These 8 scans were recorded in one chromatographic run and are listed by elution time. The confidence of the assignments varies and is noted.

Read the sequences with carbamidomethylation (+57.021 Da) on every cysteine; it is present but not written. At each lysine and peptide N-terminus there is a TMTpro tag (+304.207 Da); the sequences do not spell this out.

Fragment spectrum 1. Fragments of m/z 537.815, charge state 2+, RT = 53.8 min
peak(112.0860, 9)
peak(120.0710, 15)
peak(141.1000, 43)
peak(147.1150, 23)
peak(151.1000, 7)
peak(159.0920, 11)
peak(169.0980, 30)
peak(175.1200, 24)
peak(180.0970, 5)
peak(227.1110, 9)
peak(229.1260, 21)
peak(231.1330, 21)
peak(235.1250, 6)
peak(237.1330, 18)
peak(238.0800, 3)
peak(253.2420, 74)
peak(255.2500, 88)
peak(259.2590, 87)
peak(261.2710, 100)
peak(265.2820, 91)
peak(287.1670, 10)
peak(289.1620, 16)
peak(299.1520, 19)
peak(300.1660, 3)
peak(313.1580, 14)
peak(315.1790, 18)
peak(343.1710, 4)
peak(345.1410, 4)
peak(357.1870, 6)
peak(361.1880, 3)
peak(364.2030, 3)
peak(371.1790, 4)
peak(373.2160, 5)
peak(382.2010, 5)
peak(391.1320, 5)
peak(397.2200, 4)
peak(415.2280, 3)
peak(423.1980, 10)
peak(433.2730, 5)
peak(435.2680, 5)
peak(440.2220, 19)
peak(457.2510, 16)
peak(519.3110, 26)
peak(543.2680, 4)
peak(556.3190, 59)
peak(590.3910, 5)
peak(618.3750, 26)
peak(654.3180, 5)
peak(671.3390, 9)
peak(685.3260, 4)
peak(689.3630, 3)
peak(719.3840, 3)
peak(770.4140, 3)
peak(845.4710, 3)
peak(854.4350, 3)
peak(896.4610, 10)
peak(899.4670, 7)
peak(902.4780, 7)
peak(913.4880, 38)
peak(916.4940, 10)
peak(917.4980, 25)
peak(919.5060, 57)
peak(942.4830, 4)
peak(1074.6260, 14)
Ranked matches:
1. VDVPANR (fairly high, 95%)
Formula: C40[13C]7H80N12[15N]2O14
Calculated monoisotopic mass: 1073.6154 Da
Bonds covered: 5 of 6
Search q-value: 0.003
Species: Cricetulus griseus
Stretches of unproven order: P4-A5
Ions assigned:
peak(112.0860, 9) (imm. R-NH3)
peak(120.0710, 15) (n/a)
peak(141.1000, 43) (n/a)
peak(147.1150, 23) (n/a)
peak(151.1000, 7) (n/a)
peak(159.0920, 11) (n/a)
peak(169.0980, 30) (n/a)
peak(175.1200, 24) (y1)
peak(180.0970, 5) (n/a)
peak(227.1110, 9) (n/a)
peak(229.1260, 21) (y4^2)
peak(231.1330, 21) (n/a)
peak(235.1250, 6) (n/a)
peak(237.1330, 18) (n/a)
peak(238.0800, 3) (n/a)
peak(253.2420, 74) (n/a)
peak(255.2500, 88) (n/a)
peak(259.2590, 87) (n/a)
peak(261.2710, 100) (n/a)
peak(265.2820, 91) (n/a)
peak(287.1670, 10) (n/a)
peak(289.1620, 16) (y2)
peak(299.1520, 19) (n/a)
peak(300.1660, 3) (n/a)
peak(313.1580, 14) (n/a)
peak(315.1790, 18) (n/a)
peak(343.1710, 4) (y3-NH3)
peak(345.1410, 4) (n/a)
peak(357.1870, 6) (n/a)
peak(361.1880, 3) (n/a)
peak(364.2030, 3) (n/a)
peak(371.1790, 4) (n/a)
peak(373.2160, 5) (n/a)
peak(382.2010, 5) (n/a)
peak(391.1320, 5) (n/a)
peak(397.2200, 4) (n/a)
peak(415.2280, 3) (n/a)
peak(423.1980, 10) (n/a)
peak(433.2730, 5) (n/a)
peak(435.2680, 5) (n/a)
peak(440.2220, 19) (y4-NH3)
peak(457.2510, 16) (y4)
peak(519.3110, 26) (b2)
peak(543.2680, 4) (n/a)
peak(556.3190, 59) (y5)
peak(590.3910, 5) (a3)
peak(618.3750, 26) (b3)
peak(654.3180, 5) (y6-NH3)
peak(671.3390, 9) (y6)
peak(685.3260, 4) (n/a)
peak(689.3630, 3) (n/a)
peak(719.3840, 3) (n/a)
peak(770.4140, 3) (n/a)
peak(845.4710, 3) (n/a)
peak(854.4350, 3) (n/a)
peak(896.4610, 10) (n/a)
peak(899.4670, 7) (n/a)
peak(902.4780, 7) (n/a)
peak(913.4880, 38) (n/a)
peak(916.4940, 10) (n/a)
peak(917.4980, 25) (n/a)
peak(919.5060, 57) (n/a)
peak(942.4830, 4) (n/a)
peak(1074.6260, 14) (precursor)

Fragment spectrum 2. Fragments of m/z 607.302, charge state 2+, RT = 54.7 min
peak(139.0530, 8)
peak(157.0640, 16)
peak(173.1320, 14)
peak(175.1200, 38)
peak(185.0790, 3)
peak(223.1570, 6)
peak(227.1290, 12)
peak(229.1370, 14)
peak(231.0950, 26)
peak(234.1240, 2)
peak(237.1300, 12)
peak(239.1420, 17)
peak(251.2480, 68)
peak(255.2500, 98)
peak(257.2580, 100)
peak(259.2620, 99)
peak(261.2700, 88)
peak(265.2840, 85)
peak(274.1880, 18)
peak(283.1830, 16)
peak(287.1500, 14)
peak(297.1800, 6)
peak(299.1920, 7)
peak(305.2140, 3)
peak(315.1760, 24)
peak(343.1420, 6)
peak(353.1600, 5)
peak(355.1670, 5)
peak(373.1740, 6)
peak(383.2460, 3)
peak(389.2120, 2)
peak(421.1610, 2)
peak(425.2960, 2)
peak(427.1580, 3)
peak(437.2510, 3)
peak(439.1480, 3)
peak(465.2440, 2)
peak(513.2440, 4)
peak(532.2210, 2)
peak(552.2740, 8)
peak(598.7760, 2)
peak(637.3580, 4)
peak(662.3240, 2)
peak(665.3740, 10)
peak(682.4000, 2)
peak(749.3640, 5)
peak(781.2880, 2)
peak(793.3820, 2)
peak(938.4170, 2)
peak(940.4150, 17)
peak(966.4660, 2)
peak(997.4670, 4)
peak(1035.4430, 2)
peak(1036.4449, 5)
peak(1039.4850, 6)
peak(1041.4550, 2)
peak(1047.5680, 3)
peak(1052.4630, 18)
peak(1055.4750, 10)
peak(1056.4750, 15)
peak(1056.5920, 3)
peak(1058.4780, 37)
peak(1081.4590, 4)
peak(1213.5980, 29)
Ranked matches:
1. CSICDVR (fairly high, 90%)
Formula: C42[13C]7H85N13[15N]2O16S2
Calculated monoisotopic mass: 1212.5916 Da
Bonds covered: 6 of 6
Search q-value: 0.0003
Stretches of unproven order: none
Ions assigned:
peak(139.0530, 8) (n/a)
peak(157.0640, 16) (n/a)
peak(173.1320, 14) (n/a)
peak(175.1200, 38) (y1)
peak(185.0790, 3) (n/a)
peak(223.1570, 6) (n/a)
peak(227.1290, 12) (n/a)
peak(229.1370, 14) (n/a)
peak(231.0950, 26) (n/a)
peak(234.1240, 2) (n/a)
peak(237.1300, 12) (n/a)
peak(239.1420, 17) (n/a)
peak(251.2480, 68) (n/a)
peak(255.2500, 98) (n/a)
peak(257.2580, 100) (n/a)
peak(259.2620, 99) (n/a)
peak(261.2700, 88) (n/a)
peak(265.2840, 85) (n/a)
peak(274.1880, 18) (y2)
peak(283.1830, 16) (n/a)
peak(287.1500, 14) (n/a)
peak(297.1800, 6) (n/a)
peak(299.1920, 7) (n/a)
peak(305.2140, 3) (whole tag)
peak(315.1760, 24) (n/a)
peak(343.1420, 6) (n/a)
peak(353.1600, 5) (n/a)
peak(355.1670, 5) (n/a)
peak(373.1740, 6) (n/a)
peak(383.2460, 3) (n/a)
peak(389.2120, 2) (y3)
peak(421.1610, 2) (n/a)
peak(425.2960, 2) (n/a)
peak(427.1580, 3) (n/a)
peak(437.2510, 3) (a1)
peak(439.1480, 3) (n/a)
peak(465.2440, 2) (b1)
peak(513.2440, 4) (n/a)
peak(532.2210, 2) (y4-NH3)
peak(552.2740, 8) (b2)
peak(598.7760, 2) (n/a)
peak(637.3580, 4) (a3)
peak(662.3240, 2) (y5)
peak(665.3740, 10) (b3)
peak(682.4000, 2) (n/a)
peak(749.3640, 5) (y6)
peak(781.2880, 2) (n/a)
peak(793.3820, 2) (n/a)
peak(938.4170, 2) (n/a)
peak(940.4150, 17) (b5)
peak(966.4660, 2) (n/a)
peak(997.4670, 4) (n/a)
peak(1035.4430, 2) (n/a)
peak(1036.4449, 5) (n/a)
peak(1039.4850, 6) (b6)
peak(1041.4550, 2) (n/a)
peak(1047.5680, 3) (n/a)
peak(1052.4630, 18) (n/a)
peak(1055.4750, 10) (n/a)
peak(1056.4750, 15) (n/a)
peak(1056.5920, 3) (n/a)
peak(1058.4780, 37) (n/a)
peak(1081.4590, 4) (n/a)
peak(1213.5980, 29) (precursor)

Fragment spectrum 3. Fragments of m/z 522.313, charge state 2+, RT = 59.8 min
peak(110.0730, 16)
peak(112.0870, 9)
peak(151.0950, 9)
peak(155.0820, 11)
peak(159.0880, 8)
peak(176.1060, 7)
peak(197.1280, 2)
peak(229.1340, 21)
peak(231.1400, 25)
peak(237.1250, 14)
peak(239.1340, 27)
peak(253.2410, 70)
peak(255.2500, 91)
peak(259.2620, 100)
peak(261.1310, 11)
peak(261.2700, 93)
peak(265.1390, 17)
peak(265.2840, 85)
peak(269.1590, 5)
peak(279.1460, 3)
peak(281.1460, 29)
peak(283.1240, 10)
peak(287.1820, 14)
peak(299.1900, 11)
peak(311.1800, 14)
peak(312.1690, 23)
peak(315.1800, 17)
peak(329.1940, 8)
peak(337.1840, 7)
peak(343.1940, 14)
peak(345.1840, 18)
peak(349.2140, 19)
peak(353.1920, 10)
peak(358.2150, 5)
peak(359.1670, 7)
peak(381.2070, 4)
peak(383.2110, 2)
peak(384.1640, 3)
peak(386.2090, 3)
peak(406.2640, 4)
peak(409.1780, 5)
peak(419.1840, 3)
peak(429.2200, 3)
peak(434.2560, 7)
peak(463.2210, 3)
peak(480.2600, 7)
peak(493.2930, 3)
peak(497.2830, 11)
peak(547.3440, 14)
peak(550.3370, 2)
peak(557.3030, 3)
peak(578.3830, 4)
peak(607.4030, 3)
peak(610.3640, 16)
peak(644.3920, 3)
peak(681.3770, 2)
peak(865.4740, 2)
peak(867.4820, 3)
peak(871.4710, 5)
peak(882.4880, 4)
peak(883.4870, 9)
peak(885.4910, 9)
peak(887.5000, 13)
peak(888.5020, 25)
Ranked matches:
1. ELPAPGR (fairly high, 90%)
Formula: C40[13C]7H79N11[15N]2O13
Calculated monoisotopic mass: 1042.6096 Da
Bonds covered: 4 of 6
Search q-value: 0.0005
Species: Cricetulus griseus
Stretches of unproven order: P5-R7
Ions assigned:
peak(110.0730, 16) (n/a)
peak(112.0870, 9) (imm. R-NH3)
peak(151.0950, 9) (n/a)
peak(155.0820, 11) (n/a)
peak(159.0880, 8) (n/a)
peak(176.1060, 7) (n/a)
peak(197.1280, 2) (n/a)
peak(229.1340, 21) (n/a)
peak(231.1400, 25) (n/a)
peak(237.1250, 14) (n/a)
peak(239.1340, 27) (n/a)
peak(253.2410, 70) (n/a)
peak(255.2500, 91) (n/a)
peak(259.2620, 100) (n/a)
peak(261.1310, 11) (n/a)
peak(261.2700, 93) (n/a)
peak(265.1390, 17) (n/a)
peak(265.2840, 85) (n/a)
peak(269.1590, 5) (n/a)
peak(279.1460, 3) (n/a)
peak(281.1460, 29) (n/a)
peak(283.1240, 10) (n/a)
peak(287.1820, 14) (n/a)
peak(299.1900, 11) (n/a)
peak(311.1800, 14) (y3-H2O)
peak(312.1690, 23) (y3-NH3)
peak(315.1800, 17) (n/a)
peak(329.1940, 8) (y3)
peak(337.1840, 7) (n/a)
peak(343.1940, 14) (n/a)
peak(345.1840, 18) (n/a)
peak(349.2140, 19) (n/a)
peak(353.1920, 10) (n/a)
peak(358.2150, 5) (n/a)
peak(359.1670, 7) (n/a)
peak(381.2070, 4) (n/a)
peak(383.2110, 2) (n/a)
peak(384.1640, 3) (n/a)
peak(386.2090, 3) (n/a)
peak(406.2640, 4) (a1)
peak(409.1780, 5) (n/a)
peak(419.1840, 3) (n/a)
peak(429.2200, 3) (n/a)
peak(434.2560, 7) (b1)
peak(463.2210, 3) (n/a)
peak(480.2600, 7) (y5-NH3)
peak(493.2930, 3) (n/a)
peak(497.2830, 11) (y5)
peak(547.3440, 14) (b2)
peak(550.3370, 2) (n/a)
peak(557.3030, 3) (n/a)
peak(578.3830, 4) (n/a)
peak(607.4030, 3) (n/a)
peak(610.3640, 16) (y6)
peak(644.3920, 3) (b3)
peak(681.3770, 2) (n/a)
peak(865.4740, 2) (n/a)
peak(867.4820, 3) (n/a)
peak(871.4710, 5) (n/a)
peak(882.4880, 4) (n/a)
peak(883.4870, 9) (n/a)
peak(885.4910, 9) (n/a)
peak(887.5000, 13) (n/a)
peak(888.5020, 25) (n/a)

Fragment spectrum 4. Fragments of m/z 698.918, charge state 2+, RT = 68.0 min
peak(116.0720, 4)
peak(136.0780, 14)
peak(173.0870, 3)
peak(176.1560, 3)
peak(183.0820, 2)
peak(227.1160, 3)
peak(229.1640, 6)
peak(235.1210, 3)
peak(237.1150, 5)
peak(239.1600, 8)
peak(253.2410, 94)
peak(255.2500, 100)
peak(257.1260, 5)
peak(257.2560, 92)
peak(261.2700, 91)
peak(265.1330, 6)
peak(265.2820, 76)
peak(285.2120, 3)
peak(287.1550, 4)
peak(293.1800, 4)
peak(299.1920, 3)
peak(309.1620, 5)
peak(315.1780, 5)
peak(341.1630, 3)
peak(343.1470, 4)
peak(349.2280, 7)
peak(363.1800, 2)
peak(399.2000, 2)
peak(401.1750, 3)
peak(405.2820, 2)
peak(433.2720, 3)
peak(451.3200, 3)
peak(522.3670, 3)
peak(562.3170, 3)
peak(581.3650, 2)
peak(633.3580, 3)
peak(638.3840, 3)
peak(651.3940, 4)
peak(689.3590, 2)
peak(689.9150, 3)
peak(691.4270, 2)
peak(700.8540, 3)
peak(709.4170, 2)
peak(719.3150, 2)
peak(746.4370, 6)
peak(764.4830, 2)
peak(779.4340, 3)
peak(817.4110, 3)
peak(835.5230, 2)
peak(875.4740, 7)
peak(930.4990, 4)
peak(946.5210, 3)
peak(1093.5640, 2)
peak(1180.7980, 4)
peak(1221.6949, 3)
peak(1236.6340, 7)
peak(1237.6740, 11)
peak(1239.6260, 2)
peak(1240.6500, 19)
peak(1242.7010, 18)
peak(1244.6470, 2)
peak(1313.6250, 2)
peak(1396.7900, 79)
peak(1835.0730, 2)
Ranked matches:
1. QEALEAK (fairly high, 90%)
Formula: C49[13C]14H107N11[15N]4O19
Calculated monoisotopic mass: 1395.8219 Da
Bonds covered: 6 of 6
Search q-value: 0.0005
Stretches of unproven order: none
Ions assigned:
peak(116.0720, 4) (n/a)
peak(136.0780, 14) (n/a)
peak(173.0870, 3) (n/a)
peak(176.1560, 3) (n/a)
peak(183.0820, 2) (n/a)
peak(227.1160, 3) (n/a)
peak(229.1640, 6) (n/a)
peak(235.1210, 3) (n/a)
peak(237.1150, 5) (n/a)
peak(239.1600, 8) (n/a)
peak(253.2410, 94) (n/a)
peak(255.2500, 100) (n/a)
peak(257.1260, 5) (n/a)
peak(257.2560, 92) (n/a)
peak(261.2700, 91) (n/a)
peak(265.1330, 6) (n/a)
peak(265.2820, 76) (n/a)
peak(285.2120, 3) (n/a)
peak(287.1550, 4) (n/a)
peak(293.1800, 4) (n/a)
peak(299.1920, 3) (n/a)
peak(309.1620, 5) (n/a)
peak(315.1780, 5) (n/a)
peak(341.1630, 3) (n/a)
peak(343.1470, 4) (n/a)
peak(349.2280, 7) (n/a)
peak(363.1800, 2) (n/a)
peak(399.2000, 2) (n/a)
peak(401.1750, 3) (n/a)
peak(405.2820, 2) (a1)
peak(433.2720, 3) (b1)
peak(451.3200, 3) (y1)
peak(522.3670, 3) (n/a)
peak(562.3170, 3) (b2)
peak(581.3650, 2) (n/a)
peak(633.3580, 3) (b3)
peak(638.3840, 3) (n/a)
peak(651.3940, 4) (y3)
peak(689.3590, 2) (n/a)
peak(689.9150, 3) (precursor-H2O^2)
peak(691.4270, 2) (n/a)
peak(700.8540, 3) (n/a)
peak(709.4170, 2) (n/a)
peak(719.3150, 2) (n/a)
peak(746.4370, 6) (b4)
peak(764.4830, 2) (y4)
peak(779.4340, 3) (n/a)
peak(817.4110, 3) (n/a)
peak(835.5230, 2) (y5)
peak(875.4740, 7) (b5)
peak(930.4990, 4) (n/a)
peak(946.5210, 3) (b6)
peak(1093.5640, 2) (n/a)
peak(1180.7980, 4) (n/a)
peak(1221.6949, 3) (n/a)
peak(1236.6340, 7) (n/a)
peak(1237.6740, 11) (n/a)
peak(1239.6260, 2) (n/a)
peak(1240.6500, 19) (n/a)
peak(1242.7010, 18) (n/a)
peak(1244.6470, 2) (n/a)
peak(1313.6250, 2) (n/a)
peak(1396.7900, 79) (n/a)
peak(1835.0730, 2) (n/a)

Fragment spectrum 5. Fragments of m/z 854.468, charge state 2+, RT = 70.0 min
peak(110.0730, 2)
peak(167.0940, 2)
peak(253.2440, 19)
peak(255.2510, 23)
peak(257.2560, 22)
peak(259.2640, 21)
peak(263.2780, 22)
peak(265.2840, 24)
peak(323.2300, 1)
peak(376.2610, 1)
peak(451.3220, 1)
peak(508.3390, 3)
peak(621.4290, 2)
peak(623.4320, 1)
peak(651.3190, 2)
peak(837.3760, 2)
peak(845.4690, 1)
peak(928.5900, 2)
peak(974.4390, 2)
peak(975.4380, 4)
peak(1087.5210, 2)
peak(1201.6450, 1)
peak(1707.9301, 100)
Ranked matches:
1. ACDEGHIIGK (fairly high, 90%)
Formula: C61[13C]14H124N16[15N]4O22S
Calculated monoisotopic mass: 1706.9271 Da
Bonds covered: 7 of 9
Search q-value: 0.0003
Species: Cricetulus griseus
Stretches of unproven order: A1-D3
Ions assigned:
peak(110.0730, 2) (imm. H)
peak(167.0940, 2) (n/a)
peak(253.2440, 19) (n/a)
peak(255.2510, 23) (n/a)
peak(257.2560, 22) (n/a)
peak(259.2640, 21) (n/a)
peak(263.2780, 22) (n/a)
peak(265.2840, 24) (n/a)
peak(323.2300, 1) (n/a)
peak(376.2610, 1) (n/a)
peak(451.3220, 1) (y1)
peak(508.3390, 3) (y2)
peak(621.4290, 2) (y3)
peak(623.4320, 1) (n/a)
peak(651.3190, 2) (b3)
peak(837.3760, 2) (b5)
peak(845.4690, 1) (precursor-H2O^2)
peak(928.5900, 2) (y6)
peak(974.4390, 2) (b6)
peak(975.4380, 4) (n/a)
peak(1087.5210, 2) (b7)
peak(1201.6450, 1) (n/a)
peak(1707.9301, 100) (n/a)

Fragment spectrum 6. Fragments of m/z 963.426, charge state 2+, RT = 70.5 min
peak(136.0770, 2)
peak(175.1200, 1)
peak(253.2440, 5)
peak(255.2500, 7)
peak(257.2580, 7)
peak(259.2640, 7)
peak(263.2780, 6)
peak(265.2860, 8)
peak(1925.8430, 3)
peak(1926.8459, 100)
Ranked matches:
1. ICDECNYGSYQGR (low, 60%)
Ions assigned:
peak(136.0770, 2) (imm. Y)
peak(175.1200, 1) (y1)
peak(253.2440, 5) (n/a)
peak(255.2500, 7) (n/a)
peak(257.2580, 7) (n/a)
peak(259.2640, 7) (n/a)
peak(263.2780, 6) (n/a)
peak(265.2860, 8) (n/a)
peak(1925.8430, 3) (precursor)
peak(1926.8459, 100) (n/a)

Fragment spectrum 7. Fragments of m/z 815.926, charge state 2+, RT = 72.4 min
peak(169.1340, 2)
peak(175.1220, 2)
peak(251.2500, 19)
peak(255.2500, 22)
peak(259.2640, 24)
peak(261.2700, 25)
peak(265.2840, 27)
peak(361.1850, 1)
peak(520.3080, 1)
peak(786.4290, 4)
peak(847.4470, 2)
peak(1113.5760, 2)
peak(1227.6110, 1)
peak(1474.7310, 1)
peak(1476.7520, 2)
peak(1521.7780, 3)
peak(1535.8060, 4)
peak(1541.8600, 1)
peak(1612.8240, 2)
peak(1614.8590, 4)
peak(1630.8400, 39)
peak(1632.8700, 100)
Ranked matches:
1. CCPEESLK (low, 60%)
Ions assigned:
peak(169.1340, 2) (n/a)
peak(175.1220, 2) (n/a)
peak(251.2500, 19) (n/a)
peak(255.2500, 22) (n/a)
peak(259.2640, 24) (n/a)
peak(261.2700, 25) (n/a)
peak(265.2840, 27) (n/a)
peak(361.1850, 1) (n/a)
peak(520.3080, 1) (n/a)
peak(786.4290, 4) (n/a)
peak(847.4470, 2) (n/a)
peak(1113.5760, 2) (n/a)
peak(1227.6110, 1) (n/a)
peak(1474.7310, 1) (n/a)
peak(1476.7520, 2) (n/a)
peak(1521.7780, 3) (n/a)
peak(1535.8060, 4) (n/a)
peak(1541.8600, 1) (n/a)
peak(1612.8240, 2) (n/a)
peak(1614.8590, 4) (n/a)
peak(1630.8400, 39) (precursor)
peak(1632.8700, 100) (n/a)

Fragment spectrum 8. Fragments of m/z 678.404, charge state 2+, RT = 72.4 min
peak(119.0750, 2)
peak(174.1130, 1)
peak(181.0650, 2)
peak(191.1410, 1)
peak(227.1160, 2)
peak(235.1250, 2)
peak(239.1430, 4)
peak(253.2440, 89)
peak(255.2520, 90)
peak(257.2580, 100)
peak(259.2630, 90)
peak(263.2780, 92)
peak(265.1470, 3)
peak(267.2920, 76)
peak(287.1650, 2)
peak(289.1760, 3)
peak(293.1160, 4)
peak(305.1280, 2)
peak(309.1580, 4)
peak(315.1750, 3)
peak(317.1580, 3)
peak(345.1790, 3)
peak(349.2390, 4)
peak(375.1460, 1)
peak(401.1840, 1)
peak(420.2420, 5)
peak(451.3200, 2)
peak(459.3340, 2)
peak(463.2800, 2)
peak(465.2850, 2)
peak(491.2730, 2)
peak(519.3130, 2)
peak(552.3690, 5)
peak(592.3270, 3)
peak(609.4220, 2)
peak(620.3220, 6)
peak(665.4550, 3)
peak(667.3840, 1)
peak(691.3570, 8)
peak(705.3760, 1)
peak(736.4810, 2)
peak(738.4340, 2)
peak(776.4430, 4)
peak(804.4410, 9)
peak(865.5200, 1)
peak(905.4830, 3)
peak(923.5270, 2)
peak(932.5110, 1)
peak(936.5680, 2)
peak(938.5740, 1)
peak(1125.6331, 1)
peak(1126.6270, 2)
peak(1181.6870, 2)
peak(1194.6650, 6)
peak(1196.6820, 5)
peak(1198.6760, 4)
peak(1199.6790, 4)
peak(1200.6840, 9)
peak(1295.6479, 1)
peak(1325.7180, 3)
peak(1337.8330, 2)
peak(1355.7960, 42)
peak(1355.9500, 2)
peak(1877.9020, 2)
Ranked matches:
1. DAEALTK (fairly high, 90%)
Formula: C47[13C]14H104N10[15N]4O19
Calculated monoisotopic mass: 1354.7953 Da
Bonds covered: 6 of 6
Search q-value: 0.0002
Stretches of unproven order: none
Ions assigned:
peak(119.0750, 2) (n/a)
peak(174.1130, 1) (n/a)
peak(181.0650, 2) (n/a)
peak(191.1410, 1) (n/a)
peak(227.1160, 2) (n/a)
peak(235.1250, 2) (n/a)
peak(239.1430, 4) (n/a)
peak(253.2440, 89) (n/a)
peak(255.2520, 90) (n/a)
peak(257.2580, 100) (n/a)
peak(259.2630, 90) (n/a)
peak(263.2780, 92) (n/a)
peak(265.1470, 3) (n/a)
peak(267.2920, 76) (n/a)
peak(287.1650, 2) (n/a)
peak(289.1760, 3) (n/a)
peak(293.1160, 4) (n/a)
peak(305.1280, 2) (n/a)
peak(309.1580, 4) (n/a)
peak(315.1750, 3) (n/a)
peak(317.1580, 3) (n/a)
peak(345.1790, 3) (n/a)
peak(349.2390, 4) (n/a)
peak(375.1460, 1) (n/a)
peak(401.1840, 1) (n/a)
peak(420.2420, 5) (b1)
peak(451.3200, 2) (y1)
peak(459.3340, 2) (n/a)
peak(463.2800, 2) (a2)
peak(465.2850, 2) (n/a)
peak(491.2730, 2) (b2)
peak(519.3130, 2) (n/a)
peak(552.3690, 5) (y2)
peak(592.3270, 3) (a3)
peak(609.4220, 2) (n/a)
peak(620.3220, 6) (b3)
peak(665.4550, 3) (y3)
peak(667.3840, 1) (n/a)
peak(691.3570, 8) (b4)
peak(705.3760, 1) (n/a)
peak(736.4810, 2) (y4)
peak(738.4340, 2) (n/a)
peak(776.4430, 4) (a5)
peak(804.4410, 9) (b5)
peak(865.5200, 1) (y5)
peak(905.4830, 3) (b6)
peak(923.5270, 2) (n/a)
peak(932.5110, 1) (n/a)
peak(936.5680, 2) (y6)
peak(938.5740, 1) (n/a)
peak(1125.6331, 1) (n/a)
peak(1126.6270, 2) (n/a)
peak(1181.6870, 2) (n/a)
peak(1194.6650, 6) (n/a)
peak(1196.6820, 5) (n/a)
peak(1198.6760, 4) (n/a)
peak(1199.6790, 4) (n/a)
peak(1200.6840, 9) (n/a)
peak(1295.6479, 1) (n/a)
peak(1325.7180, 3) (n/a)
peak(1337.8330, 2) (n/a)
peak(1355.7960, 42) (precursor)
peak(1355.9500, 2) (n/a)
peak(1877.9020, 2) (n/a)

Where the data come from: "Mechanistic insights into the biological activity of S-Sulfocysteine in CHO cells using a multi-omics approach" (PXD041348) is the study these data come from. Origin (species): Cricetulus griseus. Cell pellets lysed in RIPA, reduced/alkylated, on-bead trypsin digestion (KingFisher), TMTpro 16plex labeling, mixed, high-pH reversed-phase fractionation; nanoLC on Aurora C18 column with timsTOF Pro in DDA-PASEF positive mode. The sample: run type: fraction series; strain: CHO-K1 GS; material: cells; extract: tryptic peptides, high pH reversed-phase fraction; fraction: fraction 2. Digestion: trypsin. Instrument | timsTOF Pro.